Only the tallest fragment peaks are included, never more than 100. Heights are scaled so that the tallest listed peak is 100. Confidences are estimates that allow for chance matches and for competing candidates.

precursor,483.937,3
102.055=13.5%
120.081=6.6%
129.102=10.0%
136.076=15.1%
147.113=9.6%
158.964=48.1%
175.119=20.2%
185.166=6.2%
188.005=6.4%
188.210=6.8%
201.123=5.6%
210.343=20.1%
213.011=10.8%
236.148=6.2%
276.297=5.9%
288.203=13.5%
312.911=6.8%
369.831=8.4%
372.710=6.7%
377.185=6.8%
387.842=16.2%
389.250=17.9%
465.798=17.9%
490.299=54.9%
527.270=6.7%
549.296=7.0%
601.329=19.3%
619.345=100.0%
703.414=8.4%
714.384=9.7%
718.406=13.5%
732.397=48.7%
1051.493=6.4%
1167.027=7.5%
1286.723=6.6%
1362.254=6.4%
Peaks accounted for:
| m/z | ion |
|---|---|
| 175.119 | y1 |
| 288.203 | y2 |
| 389.250 | y3 |
| 490.299 | y4 |
| 619.345 | y5 |
| 718.406 | y6 |
| 377.185 | b3 |
| 732.397 | b6 |
| 601.329 | y5-H2O |
| 714.384 | b6-H2O |
| 102.055 | imm. E |
Peptide: M[+15.9949]TKLELVETTLR, probability 99%
PTMs: oxidation on M1
Chemical formula: C62H112N16O21S
Intensity explained: 55%
Cleavages seen: 7 of 11
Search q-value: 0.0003
Species: Nitrososphaera viennensis

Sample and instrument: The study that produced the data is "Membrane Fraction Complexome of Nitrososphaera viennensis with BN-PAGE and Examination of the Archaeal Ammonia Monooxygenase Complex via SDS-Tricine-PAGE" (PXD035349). Material from Nitrososphaera viennensis EN76 was analysed. Recorded for this sample: strain: EN76; material: membrane fraction; medium: freshwater medium with ammonium chloride and pyruvate; setting: continuous bioreactor culture; extract: n-dodecyl-beta-D-maltoside solubilised membrane proteins, gel bands. The proteins were cleaved with trypsin. What were the spectra measured on? Q Exactive HF. Note that fragments of known charge are reported as if singly charged.